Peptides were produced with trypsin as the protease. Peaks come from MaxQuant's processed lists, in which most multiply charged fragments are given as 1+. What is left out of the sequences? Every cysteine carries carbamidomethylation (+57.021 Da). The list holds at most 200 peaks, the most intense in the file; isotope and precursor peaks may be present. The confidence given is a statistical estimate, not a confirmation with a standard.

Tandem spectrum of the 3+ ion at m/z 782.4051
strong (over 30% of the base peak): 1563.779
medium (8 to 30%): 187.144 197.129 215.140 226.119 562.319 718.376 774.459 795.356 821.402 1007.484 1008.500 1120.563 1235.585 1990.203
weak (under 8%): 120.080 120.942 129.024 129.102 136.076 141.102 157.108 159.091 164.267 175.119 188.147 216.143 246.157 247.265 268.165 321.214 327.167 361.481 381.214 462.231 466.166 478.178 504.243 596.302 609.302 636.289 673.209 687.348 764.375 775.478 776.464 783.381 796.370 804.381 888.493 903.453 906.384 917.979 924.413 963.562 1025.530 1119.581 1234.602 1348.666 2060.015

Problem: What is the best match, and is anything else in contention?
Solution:
1) LTAPQTLADNTVIWGSDHHIR (95%)

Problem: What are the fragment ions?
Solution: 1120.563 (y9); 821.402 (y7); 1007.484 (y8); 1008.500 (b10-NH3); 215.140 (b2); 197.129 (b2-H2O); 187.144 (a2); 562.319 (y4); 226.119 (int(PQ)); 2060.015 (y18); 504.243 (y8++); 268.165 (b3-H2O); 159.091 (Imm-W); 327.167 (int(PQT)); 917.979 (y16++); 175.119 (y1); 804.381 (y7-NH3); 216.143 (b2 13C); 764.375 (y6); 1025.530 (b10); 687.348 (y18+++); 188.147 (a2 13C); 157.108 (y1-H2O)